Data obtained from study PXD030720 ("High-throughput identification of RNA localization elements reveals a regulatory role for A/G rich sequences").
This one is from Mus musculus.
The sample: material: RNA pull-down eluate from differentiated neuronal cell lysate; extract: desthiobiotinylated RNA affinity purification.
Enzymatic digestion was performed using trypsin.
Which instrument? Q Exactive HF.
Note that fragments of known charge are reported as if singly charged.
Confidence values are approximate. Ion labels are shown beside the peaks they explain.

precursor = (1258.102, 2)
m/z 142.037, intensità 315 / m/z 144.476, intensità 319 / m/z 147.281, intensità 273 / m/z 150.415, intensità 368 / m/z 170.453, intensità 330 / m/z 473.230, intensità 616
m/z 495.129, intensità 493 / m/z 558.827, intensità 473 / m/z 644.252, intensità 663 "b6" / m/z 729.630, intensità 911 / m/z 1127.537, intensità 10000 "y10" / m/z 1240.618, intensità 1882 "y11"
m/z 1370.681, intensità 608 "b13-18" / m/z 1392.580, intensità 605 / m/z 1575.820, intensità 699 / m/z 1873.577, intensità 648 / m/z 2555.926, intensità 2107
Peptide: NPSSEEINSAFVIPSPTSYSNFK
Estimated probability: 60%
Could also be: none of these, probability 40%
Neutral mass: 2514.189 Da